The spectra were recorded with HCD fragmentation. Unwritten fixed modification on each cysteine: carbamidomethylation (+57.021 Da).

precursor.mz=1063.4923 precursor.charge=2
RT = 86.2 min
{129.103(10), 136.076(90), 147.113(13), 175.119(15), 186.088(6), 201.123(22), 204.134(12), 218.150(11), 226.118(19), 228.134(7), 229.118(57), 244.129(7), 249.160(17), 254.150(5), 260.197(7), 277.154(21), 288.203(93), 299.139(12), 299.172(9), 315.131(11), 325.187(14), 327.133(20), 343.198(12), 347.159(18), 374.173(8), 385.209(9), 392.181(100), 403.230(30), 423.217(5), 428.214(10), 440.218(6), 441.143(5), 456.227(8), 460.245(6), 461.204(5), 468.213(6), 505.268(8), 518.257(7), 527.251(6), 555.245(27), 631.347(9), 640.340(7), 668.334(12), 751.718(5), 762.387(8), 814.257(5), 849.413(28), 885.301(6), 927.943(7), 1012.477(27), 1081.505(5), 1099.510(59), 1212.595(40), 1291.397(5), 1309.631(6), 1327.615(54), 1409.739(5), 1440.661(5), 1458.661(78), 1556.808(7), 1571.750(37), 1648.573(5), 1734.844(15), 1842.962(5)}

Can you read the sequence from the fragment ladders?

The precursor m/z of 1063.4923 at charge 2+ translates to a neutral mass of 2124.970 Da.

From the C-terminus, the y series, with water plus one proton (19.018) as its origin:
y1 175.119: +156.101 = R
y2 288.203: +113.084 = L/I
y3 403.230: +115.027 = D
y4 518.257: +115.027 = D
y5 631.347: +113.090 = L/I
y6 762.387: +131.040 = M
y7 849.413: +87.026 = S
y8 1012.477: +163.064 = Y
y9 1099.510: +87.033 = S
y10 1212.595: +113.085 = L/I
y11 1327.615: +115.020 = D
y12 1458.661: +131.046 = M
y13 1571.750: +113.089 = L/I
The whole peptide (MH+) lies 554.23 above the last y ion, matching residues left unassigned

Stepping through the b ions from the N-terminus, beginning from a proton (1.007):
b2 229.118: +228.111 = maybe D + L/I, or E + V, or M + P; order not shown
b3 392.181: +163.063 = Y
b4 555.245: +163.064 = Y
b5 668.334: +113.089 = L/I

Reading, N- to C-terminus: {228.111}YYLMDLSYSMLDDLR (unresolved stretches are given as masses). Mass does not tell L from I, so L stands for either.

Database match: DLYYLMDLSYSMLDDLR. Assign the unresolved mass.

Gap 228.111 -> DL (228.111)
Whole peptide: calculated 2124.975 Da, measured 2124.970.

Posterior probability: 0.99
Marked peaks: imm Y 136.08, y1 175.12, a2 201.12, b2 229.12, LY-CO internal 249.16, LY internal 277.15, y2 288.20, YY-CO internal 299.14, YY internal 327.13, b3-H2O 374.17, b3 392.18, y3 403.23, LYY internal 440.22, y4 518.26, a4 527.25, b4 555.25, y5 631.35, b5 668.33, y6 762.39, y7 849.41, y8 1012.48, y9-H2O 1081.51, y9 1099.51, y10 1212.60, y11 1327.62, y12-H2O 1440.66, y12 1458.66, y13 1571.75